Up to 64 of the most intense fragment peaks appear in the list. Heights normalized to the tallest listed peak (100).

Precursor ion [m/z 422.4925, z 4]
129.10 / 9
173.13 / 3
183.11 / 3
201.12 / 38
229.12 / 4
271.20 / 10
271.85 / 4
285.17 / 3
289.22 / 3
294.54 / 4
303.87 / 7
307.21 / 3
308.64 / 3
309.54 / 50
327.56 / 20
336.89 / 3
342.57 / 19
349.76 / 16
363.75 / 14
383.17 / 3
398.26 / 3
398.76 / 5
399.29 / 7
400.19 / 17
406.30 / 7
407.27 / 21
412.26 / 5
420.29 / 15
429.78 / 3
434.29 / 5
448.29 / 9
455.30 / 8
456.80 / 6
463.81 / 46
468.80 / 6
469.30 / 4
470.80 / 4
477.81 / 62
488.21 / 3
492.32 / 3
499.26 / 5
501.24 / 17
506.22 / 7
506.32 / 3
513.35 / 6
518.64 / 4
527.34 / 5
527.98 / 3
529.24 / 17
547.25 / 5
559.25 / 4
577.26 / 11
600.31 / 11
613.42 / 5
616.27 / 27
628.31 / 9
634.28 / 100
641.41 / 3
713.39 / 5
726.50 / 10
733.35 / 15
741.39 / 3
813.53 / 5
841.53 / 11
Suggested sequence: DIKRKSIIVGARDES - 0.99
Modified residues: none | Monoisotopic mass: 1685.9424 Da | Bonds covered: 8 of 14 | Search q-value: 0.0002 | Source protein: Kinesin-like protein (LOC113504608, A0A7E5WR31) | Order not shown by the fragments: D1-I2, K3-K5, S6-I7, R12-E14
Fragment annotation: {"a2": 201.12, "b2": 229.12, "int. GAR": 285.17, "y6-H2O++": 308.64, "int. GARD": 400.19, "b7-H2O++": 412.26, "b8-H2O++": 468.80, "b8-NH3++": 469.30, "b8++": 477.81, "y4-H2O": 488.21, "y4": 506.22, "b9++": 527.34, "b14+++": 527.98, "y5-H2O": 559.25, "y5": 577.26, "a5": 613.42, "y6-H2O": 616.27, "y6": 634.28, "b5": 641.41, "y7": 733.35, "a7": 813.53, "b7": 841.53}

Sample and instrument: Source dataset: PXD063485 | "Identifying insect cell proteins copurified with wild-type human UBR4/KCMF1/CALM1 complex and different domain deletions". Derived from Trichoplusia ni. Conditions of this sample: strain: High Five cells; material: purified recombinant human UBR4/KCMF1/CALM1 complex with copurified insect proteins; extract: HisTrap affinity and size-exclusion purification. Digest: Asp-N. Precursors were fragmented using HCD; instrument: Orbitrap Exploris 480.